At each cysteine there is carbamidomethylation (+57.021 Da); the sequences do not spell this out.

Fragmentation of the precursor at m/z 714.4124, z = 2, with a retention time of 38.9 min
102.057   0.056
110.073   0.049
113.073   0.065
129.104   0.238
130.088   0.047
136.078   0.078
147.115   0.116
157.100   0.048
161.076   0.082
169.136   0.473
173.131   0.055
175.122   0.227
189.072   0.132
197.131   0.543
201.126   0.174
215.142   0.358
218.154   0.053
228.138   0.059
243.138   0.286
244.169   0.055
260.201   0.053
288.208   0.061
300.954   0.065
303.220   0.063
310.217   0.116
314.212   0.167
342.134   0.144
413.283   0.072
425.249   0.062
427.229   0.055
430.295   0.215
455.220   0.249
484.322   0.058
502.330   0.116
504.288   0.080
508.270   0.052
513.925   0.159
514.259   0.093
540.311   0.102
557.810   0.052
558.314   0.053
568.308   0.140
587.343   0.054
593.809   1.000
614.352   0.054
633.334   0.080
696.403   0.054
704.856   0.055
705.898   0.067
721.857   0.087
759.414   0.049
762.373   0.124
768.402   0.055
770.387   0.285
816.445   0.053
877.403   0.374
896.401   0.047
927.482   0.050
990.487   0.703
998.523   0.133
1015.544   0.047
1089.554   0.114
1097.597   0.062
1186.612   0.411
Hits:
  SIIVAQEAADRVR (secure)
PTMs: none | Elemental formula: C60H106N20O20 | Monoisotopic mass: 1426.7892 Da | Error: +14.7 ppm | Intensity explained: 17% | Protein: DivIVA domain-containing protein (RAK27_15950, A0AAW9JTH2) | Location: 70-82 | Taxon: Carnobacterium maltaromaticum | Neutral mass: 1426.810 Da
Labelled peaks: imm. E (102.057), a(2) (173.131), y(1) (175.122), b(2) (201.126), b(3) (314.212), b(4) (413.283), y(3) (430.295), b(5) (484.322), y(9)++ (508.270), y(10)++ (557.810), y(10)++ 13C (558.314), y(11)++ (614.352), parent-NH3++ (705.898), y(7) (816.445), y(8)-NH3 (927.482), b(10) (998.523), y(9) (1015.544)
Another precursor seems to contribute: IEPVIDEEANTAK (2+), giving y(1) (147.115), y(2) (218.154), b(2) (243.138), y(5) (504.288), y(6) (633.334), y(7) (762.373), y(8) (877.403), y(9) (990.487), y(10) (1089.554), y(11) (1186.612)

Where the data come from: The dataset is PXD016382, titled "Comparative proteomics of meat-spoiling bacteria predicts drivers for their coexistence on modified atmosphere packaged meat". Conditions of this sample: material: bacterial cells; medium: meat simulation medium; time: exponential growth phase. Proteins were proteolysed with trypsin. Instrument: Q Exactive HF-X (fragmentation by HCD).